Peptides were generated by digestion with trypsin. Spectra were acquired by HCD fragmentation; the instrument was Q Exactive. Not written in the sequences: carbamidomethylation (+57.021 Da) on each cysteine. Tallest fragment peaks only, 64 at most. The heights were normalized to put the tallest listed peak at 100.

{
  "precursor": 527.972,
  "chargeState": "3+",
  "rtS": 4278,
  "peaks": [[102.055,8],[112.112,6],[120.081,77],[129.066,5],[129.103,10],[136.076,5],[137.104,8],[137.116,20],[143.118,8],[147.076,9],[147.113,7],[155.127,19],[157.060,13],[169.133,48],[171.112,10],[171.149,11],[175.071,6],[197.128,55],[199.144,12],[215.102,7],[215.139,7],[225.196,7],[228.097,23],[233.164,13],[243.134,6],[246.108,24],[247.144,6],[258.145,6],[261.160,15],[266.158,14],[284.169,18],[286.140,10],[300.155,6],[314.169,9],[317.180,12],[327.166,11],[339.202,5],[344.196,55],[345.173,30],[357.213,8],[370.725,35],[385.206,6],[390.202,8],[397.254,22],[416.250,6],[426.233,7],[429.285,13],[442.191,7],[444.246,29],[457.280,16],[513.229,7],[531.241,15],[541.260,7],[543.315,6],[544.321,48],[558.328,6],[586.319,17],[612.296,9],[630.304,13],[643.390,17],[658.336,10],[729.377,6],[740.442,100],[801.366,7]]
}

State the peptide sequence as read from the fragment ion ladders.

For precursor m/z 527.972 and charge 3+: neutral mass 1580.894 Da.

y series, read from the C-terminus, beginning at water plus a proton (19.018):
y1 155.127: +136.109 = K(+8.01)
y2 284.169: +129.042 = E
y3 397.254: +113.085 = L/I
y4 544.321: +147.067 = F
y5 643.390: +99.069 = V
y6 740.442: +97.052 = P
Gap between the last y ion and the whole peptide (MH+): 841.46 = an unresolved gap

Beginning at a proton (1.007), read the b ions from the N-terminus:
b2 175.071: +174.064 = perhaps S + S
b3 246.108: +71.037 = A
b4 345.173: +99.065 = V
b5 444.246: +99.073 = V
b6 543.315: +99.069 = V
b7 658.336: +115.021 = D
b8 729.377: +71.041 = A

The complement of y 740.442 lies 113.09 from b 729.377: L/I

Putting the steps together: {174.064}AVVVDALPVFLEK[+8.0142]. This is not a full sequence. L stands for leucine or isoleucine, which have the same mass.

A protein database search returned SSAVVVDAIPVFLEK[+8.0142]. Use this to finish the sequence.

- SS: calculated 174.064, observed 174.064
Total: 1580.891 Da calculated, 1580.894 Da from the precursor.

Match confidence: firm
Fragment assignments: 155.127 is y1 +K[+8.0142]; 284.169 is y2 +E; 397.254 is y3 +L; 544.321 is y4 +F; 643.390 is y5 +V; 740.442 is y6 +P; 370.725 is y6²⁺; 175.071 is b2 +SS; 246.108 is b3 +A; 345.173 is b4 +V; 444.246 is b5 +V; 543.315 is b6 +V; 658.336 is b7 +D; 729.377 is b8 +A; 137.116 is y1-H2O; 266.158 is y2-H2O; 157.060 is b2-H2O; 228.097 is b3-H2O; 327.166 is b4-H2O; 426.233 is b5-H2O; 147.076 is a2; 317.180 is a4; 416.250 is a5; 143.118 is int. AV-CO; 169.133 is int. PV-CO; 171.112 is int. AV; 171.149 is int. VV-CO; 197.128 is int. PV; 199.144 is int. VV; 215.102 is int. VD; 215.139 is int. LE-CO; 233.164 is int. FL-CO; 243.134 is int. LE; 247.144 is int. VF; 258.145 is int. SAV; 261.160 is int. FL; 286.140 is int. VDA; 300.155 is int. DAI; 314.169 is int. VVD; 344.196 is int. PVF; 357.213 is int. SAVV; 385.206 is int. VVDA; 390.202 is int. FLE; 457.280 is int. IPVF; 586.319 is int. PVFLE; 102.055 is immonium E; 120.081 is immonium F